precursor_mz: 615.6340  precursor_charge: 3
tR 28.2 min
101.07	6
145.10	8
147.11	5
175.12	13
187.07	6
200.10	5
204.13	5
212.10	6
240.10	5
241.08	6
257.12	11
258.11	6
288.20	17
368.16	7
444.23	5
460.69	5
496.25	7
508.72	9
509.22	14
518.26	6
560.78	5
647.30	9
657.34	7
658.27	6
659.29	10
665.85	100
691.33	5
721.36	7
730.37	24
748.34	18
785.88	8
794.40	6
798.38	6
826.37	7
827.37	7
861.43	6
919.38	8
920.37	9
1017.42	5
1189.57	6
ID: EGAQEPLEQQRPSGYR (fairly high, 90%)
Elemental formula: C77H121N25O28
Monoisotopic mass: 1843.8813 Da
Error: -0.6 ppm
Taxon: Homo sapiens
Order not shown by the fragments: E1-G2, P6-L7, Q9-Y15
Annotation: 175.12 y1, 496.25 y8^2, 560.78 y9^2, 665.85 y11^2, 730.37 y12^2, 794.40 y13^2, 187.07 b2, 258.11 b3, 657.34 y11-NH3^2, 721.36 y12-H2O^2, 785.88 y13-NH3^2, 240.10 b3-H2O, 368.16 b4-H2O, 827.37 b15-NH3^2, 200.10 internal-AQ, 257.12 internal-QQ, 101.07 Q immonium

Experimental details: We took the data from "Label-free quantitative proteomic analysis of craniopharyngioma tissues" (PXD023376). Sample organism: Homo sapiens. The sample: material: tumor tissue; clinical group: adamantinomatous craniopharyngioma. The protease used was trypsin. Mass spectrometer: Q Exactive Plus. Fragmentation method: HCD.